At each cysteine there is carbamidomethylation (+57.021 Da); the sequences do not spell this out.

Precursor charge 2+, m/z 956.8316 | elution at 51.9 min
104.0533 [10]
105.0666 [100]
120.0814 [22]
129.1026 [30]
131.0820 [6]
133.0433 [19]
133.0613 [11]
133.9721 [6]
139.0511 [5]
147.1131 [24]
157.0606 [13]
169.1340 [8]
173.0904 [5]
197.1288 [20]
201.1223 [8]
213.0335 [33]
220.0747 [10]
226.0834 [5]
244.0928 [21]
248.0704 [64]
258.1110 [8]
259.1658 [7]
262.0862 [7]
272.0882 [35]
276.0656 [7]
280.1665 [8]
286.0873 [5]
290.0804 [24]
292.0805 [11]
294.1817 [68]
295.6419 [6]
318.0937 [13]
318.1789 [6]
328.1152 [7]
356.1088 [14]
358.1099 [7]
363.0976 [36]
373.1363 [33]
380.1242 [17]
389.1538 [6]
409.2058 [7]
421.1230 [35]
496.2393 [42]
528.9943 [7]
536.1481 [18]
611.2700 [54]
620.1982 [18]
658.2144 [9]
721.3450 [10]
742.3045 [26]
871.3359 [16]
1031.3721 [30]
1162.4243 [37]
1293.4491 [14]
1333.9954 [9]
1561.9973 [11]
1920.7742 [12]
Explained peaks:
104.0533,imm(M)
120.0814,imm(F)
129.1026,y1-H2O+
133.0433,imm(C(cam))
147.1131,y1+
220.0747,a2+
244.0928,int(DQ)
248.0704,b2+
258.1110,int(QE)
262.0862,int(CE-CO)
276.0656,int(CD)
290.0804,int(CE)
292.0805,int(MC)
294.1817,y2+
318.0937,int(DSD)
363.0976,b3+
373.1363,int(DQE)
409.2058,y3+
421.1230,int(MCE)
496.2393,y4+
536.1481,int(CEMD)
611.2700,y5+
620.1982,b5+
742.3045,y6+
1031.3721,y8+
1162.4243,y9+
1293.4491,y10+
Possible peptides:
#1 SCDQEMMCEMDSDFK: confident
Error: +1.7 ppm | Explained intensity: 62% | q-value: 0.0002 | Protein: Metalloprotease TldD/E C-terminal domain-containing protein (HMPREF9195_00436, A0AA87NSM9) | Residues: 2-16 | Precursor neutral mass: 1911.649 Da

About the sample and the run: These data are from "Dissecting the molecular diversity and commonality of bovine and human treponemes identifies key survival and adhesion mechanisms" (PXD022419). The sample: material: cell pellet. Proteolytic enzyme: trypsin. Tandem mass spectra were obtained on Q Exactive.